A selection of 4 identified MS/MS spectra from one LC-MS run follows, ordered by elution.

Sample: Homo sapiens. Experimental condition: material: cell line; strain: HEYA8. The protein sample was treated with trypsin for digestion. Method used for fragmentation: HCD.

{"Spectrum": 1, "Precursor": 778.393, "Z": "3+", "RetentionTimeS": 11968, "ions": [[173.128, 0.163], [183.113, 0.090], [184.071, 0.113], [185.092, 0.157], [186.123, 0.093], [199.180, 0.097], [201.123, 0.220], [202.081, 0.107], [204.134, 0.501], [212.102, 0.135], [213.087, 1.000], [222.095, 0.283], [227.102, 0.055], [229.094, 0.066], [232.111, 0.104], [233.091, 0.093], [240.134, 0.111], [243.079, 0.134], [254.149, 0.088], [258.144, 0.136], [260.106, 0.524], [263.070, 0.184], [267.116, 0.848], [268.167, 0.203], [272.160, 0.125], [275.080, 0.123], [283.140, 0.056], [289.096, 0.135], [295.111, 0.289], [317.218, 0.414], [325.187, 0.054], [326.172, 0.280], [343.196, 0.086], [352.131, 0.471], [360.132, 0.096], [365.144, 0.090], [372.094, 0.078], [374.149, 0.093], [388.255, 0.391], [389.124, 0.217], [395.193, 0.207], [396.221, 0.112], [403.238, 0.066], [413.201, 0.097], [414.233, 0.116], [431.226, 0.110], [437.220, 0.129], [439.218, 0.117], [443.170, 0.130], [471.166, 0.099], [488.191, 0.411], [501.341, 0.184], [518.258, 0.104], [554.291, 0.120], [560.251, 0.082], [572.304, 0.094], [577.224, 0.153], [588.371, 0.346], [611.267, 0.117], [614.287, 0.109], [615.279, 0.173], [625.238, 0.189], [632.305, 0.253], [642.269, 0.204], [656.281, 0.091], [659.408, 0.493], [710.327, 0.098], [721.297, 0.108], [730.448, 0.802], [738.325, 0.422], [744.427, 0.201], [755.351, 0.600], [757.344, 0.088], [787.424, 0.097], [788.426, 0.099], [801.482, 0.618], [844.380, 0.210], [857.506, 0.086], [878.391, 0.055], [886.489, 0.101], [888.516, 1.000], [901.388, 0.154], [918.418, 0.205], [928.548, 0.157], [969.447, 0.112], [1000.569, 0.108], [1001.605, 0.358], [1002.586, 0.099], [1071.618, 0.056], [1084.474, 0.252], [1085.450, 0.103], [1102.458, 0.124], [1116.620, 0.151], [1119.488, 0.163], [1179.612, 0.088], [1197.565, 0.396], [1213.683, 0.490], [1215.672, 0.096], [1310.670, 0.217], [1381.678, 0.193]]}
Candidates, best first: {"VC[Carbamidomethyl]NNPGLYSNPDLSAAASLALGK at M+1": "probable, 90%"}
Intensity explained: 62%
Fragment matches: 888.516 (y10), 213.087 (internal PD), 730.448 (y8), 801.482 (y9), 755.351 (b7), 260.106 (b2), 204.134 (y2), 659.408 (y7), 1213.683 (y13), 738.325 (b7-NH3), 317.218 (y3), 488.191 (b4), 388.255 (y4), 1001.605 (y11), 588.371 (y6), 326.172 (internal PDL), 632.305 (internal PGLYSN), 201.123 (internal LS), 389.124 (internal C[Carbamidomethyl]NN), 918.418 (b8), 642.269 (b6), 268.167 (internal PGL), 625.238 (b6-NH3), 501.341 (y5), 1119.488 (b10), 173.128 (internal LS-CO), 185.092 (internal PD-CO), 901.388 (b8-NH3), 1116.620 (y12), 212.102 (internal NP), 272.160 (internal LSA), 1102.458 (b10-NH3), 275.080 (internal C[Carbamidomethyl]N), 184.071 (internal SN-H2O), 431.226 (internal PGLY), 202.081 (internal SN), 518.258 (internal PGLYS), 232.111 (a2), 471.166 (b4-NH3), 413.201 (internal PDLS), 374.149 (b3), 186.123 (y2-H2O), 183.113 (internal LS-H2O), 365.144 (internal YSN), 254.149 (internal LSA-H2O), 343.196 (internal LSAA), 229.094 (internal NN)

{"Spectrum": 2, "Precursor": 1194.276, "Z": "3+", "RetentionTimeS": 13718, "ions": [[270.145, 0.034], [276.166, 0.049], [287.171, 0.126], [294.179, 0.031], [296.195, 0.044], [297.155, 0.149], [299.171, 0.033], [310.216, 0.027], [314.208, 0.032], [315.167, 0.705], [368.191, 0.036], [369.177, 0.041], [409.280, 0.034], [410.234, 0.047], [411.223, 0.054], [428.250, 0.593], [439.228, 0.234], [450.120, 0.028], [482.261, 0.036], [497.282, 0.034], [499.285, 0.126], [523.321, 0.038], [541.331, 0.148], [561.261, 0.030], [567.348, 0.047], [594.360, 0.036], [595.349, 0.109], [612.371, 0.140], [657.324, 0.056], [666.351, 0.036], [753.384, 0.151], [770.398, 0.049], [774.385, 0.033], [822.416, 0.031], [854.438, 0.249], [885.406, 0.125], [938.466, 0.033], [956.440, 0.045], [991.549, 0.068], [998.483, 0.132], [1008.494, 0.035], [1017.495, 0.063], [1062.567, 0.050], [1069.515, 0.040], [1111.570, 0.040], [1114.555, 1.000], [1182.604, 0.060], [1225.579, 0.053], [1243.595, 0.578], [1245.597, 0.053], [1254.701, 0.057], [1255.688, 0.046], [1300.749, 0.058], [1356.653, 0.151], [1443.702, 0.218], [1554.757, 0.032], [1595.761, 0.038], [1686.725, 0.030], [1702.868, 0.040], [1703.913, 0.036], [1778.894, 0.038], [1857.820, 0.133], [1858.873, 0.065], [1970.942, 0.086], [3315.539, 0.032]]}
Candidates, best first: {"NSLLIAPMPTASTAQILGNNESIEPYTSNIYTR at M+1": "probable, 90%"}
Intensity explained: 73%
Fragment matches: 1114.555 (y9), 315.167 (b3), 428.250 (b4), 1243.595 (y10), 854.438 (y7), 439.228 (y3), 1443.702 (y12), 753.384 (y6), 1356.653 (y11), 297.155 (b3-H2O), 541.331 (b5), 612.371 (b6), 287.171 (a3), 595.349 (b6-NH3), 1970.942 (y17), 1017.495 (y8), 411.223 (b4-NH3), 1225.579 (y10-H2O), 276.166 (y2), 410.234 (b4-H2O), 296.195 (internal SLL-H2O), 523.321 (b5-H2O), 666.351 (y5), 368.191 (y6-H2O(2+)), 594.360 (b6-H2O), 270.145 (internal PTA), 1554.757 (y13-H2O), 314.208 (internal SLL)

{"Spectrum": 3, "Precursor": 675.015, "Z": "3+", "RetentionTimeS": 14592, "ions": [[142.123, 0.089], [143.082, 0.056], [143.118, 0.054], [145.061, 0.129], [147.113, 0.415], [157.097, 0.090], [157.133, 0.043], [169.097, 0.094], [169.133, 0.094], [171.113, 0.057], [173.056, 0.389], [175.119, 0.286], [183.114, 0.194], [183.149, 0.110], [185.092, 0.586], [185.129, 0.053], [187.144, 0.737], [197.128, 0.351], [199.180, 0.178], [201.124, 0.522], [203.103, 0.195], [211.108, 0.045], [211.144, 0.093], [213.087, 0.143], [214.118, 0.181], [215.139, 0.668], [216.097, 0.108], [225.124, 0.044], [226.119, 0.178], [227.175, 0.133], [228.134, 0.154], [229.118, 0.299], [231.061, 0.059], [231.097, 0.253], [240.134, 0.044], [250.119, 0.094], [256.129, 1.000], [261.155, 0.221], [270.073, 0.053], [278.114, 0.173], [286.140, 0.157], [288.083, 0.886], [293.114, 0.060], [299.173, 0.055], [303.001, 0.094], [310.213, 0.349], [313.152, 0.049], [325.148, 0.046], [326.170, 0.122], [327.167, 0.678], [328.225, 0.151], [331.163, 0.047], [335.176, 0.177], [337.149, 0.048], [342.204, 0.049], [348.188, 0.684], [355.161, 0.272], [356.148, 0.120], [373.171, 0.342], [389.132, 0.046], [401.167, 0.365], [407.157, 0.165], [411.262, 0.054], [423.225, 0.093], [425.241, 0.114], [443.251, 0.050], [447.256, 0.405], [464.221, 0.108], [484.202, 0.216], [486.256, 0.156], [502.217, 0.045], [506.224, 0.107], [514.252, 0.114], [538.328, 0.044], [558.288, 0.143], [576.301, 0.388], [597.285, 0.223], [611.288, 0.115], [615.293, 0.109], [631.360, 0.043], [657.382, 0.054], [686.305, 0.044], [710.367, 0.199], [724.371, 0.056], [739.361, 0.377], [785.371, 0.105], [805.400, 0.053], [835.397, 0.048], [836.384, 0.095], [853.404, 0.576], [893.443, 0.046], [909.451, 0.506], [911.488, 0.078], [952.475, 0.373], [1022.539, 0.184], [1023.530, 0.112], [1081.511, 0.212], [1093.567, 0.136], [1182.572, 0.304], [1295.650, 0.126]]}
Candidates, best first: {"GDDILTILTEVNYEVSNK": "confident, 99%"}
Intensity explained: 42%
Fragment matches: 288.083 (b3), 348.188 (y3), 853.404 (y7), 147.113 (y1), 447.256 (y4), 173.056 (b2), 576.301 (y5), 739.361 (y6), 952.475 (y8), 401.167 (b4), 310.213 (internal ILT-H2O), 373.171 (a4), 1182.572 (y10), 597.285 (b6-H2O), 261.155 (y2), 1081.511 (y9), 710.367 (b7-H2O), 407.157 (internal NYE), 486.256 (a5), 328.225 (internal ILT), 558.288 (y5-H2O), 145.061 (a2), 1295.650 (y11), 514.252 (b5), 615.293 (b6), 506.224 (internal EVNY), 836.384 (y7-NH3), 270.073 (b3-H2O), 443.251 (internal DILT), 342.204 (internal DIL), 835.397 (y7-H2O), 331.163 (y3-NH3)

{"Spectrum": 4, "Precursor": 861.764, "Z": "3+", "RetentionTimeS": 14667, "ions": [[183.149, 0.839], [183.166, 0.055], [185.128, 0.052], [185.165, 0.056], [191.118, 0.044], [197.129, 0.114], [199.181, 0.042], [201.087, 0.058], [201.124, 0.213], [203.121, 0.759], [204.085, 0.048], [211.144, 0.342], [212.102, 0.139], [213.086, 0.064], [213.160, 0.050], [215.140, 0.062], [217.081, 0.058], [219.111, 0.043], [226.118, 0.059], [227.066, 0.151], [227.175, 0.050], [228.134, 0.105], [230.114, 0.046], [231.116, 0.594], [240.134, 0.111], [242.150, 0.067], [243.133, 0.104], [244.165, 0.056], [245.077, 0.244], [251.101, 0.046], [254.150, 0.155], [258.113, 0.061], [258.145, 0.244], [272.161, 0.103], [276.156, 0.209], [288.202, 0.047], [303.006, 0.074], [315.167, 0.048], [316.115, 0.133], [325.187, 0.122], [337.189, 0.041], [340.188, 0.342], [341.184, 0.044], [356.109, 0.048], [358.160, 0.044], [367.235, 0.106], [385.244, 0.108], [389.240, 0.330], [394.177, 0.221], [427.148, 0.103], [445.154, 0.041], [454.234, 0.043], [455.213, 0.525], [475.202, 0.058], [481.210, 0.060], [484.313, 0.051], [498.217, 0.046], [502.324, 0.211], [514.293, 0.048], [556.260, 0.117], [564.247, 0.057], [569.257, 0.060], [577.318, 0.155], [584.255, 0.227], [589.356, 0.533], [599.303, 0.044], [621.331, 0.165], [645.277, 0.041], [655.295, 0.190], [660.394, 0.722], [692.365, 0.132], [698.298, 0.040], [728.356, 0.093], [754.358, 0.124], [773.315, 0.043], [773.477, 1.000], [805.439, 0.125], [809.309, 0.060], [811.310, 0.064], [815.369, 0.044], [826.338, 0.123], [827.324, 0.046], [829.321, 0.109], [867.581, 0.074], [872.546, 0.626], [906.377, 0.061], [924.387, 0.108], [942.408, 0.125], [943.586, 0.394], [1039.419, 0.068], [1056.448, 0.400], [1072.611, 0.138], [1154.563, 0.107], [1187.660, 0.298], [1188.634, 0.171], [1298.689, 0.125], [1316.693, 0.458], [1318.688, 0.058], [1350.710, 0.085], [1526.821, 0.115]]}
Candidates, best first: {"MVYSTC[Carbamidomethyl]SLNPIEDEAVIASLLEK at M+1": "probable, 90%"}
Intensity explained: 78%
Fragment matches: 773.477 (y7), 183.149 (internal PI-CO), 203.121 (a2), 660.394 (y6), 872.546 (y8), 231.116 (b2), 589.356 (y5), 455.213 (internal PIED), 1316.693 (y12), 1056.448 (b9), 943.586 (y9), 340.188 (internal PIE), 211.144 (internal PI), 389.240 (y3), 1187.660 (y11), 258.145 (y2-H2O), 245.077 (internal ED), 584.255 (internal PIEDE), 394.177 (b3), 201.124 (internal SL), 502.324 (y4), 276.156 (y2), 655.295 (internal PIEDEA), 254.150 (internal IAS-H2O), 227.066 (internal ED-H2O), 212.102 (internal NP), 316.115 (internal DEA), 1298.689 (y12-H2O), 942.408 (b8), 325.187 (internal LNP), 1526.821 (y14), 829.321 (b7), 385.244 (internal IASL), 924.387 (b8-H2O), 228.134 (internal LN), 243.133 (internal IE), 272.161 (internal IAS), 1039.419 (b9-NH3), 811.310 (b7-H2O), 215.140 (internal IE-CO), 481.210 (b4), 201.087 (internal EA), 217.081 (internal ED-CO), 564.247 (b5-H2O), 185.165 (internal VI-CO), 185.128 (internal IA), 484.313 (y4-H2O), 213.160 (internal VI), 227.175 (internal LL), 315.167 (internal SLN), 251.101 (internal YS), 358.160 (internal IED), 199.181 (internal LL-CO), 445.154 (internal EDEA)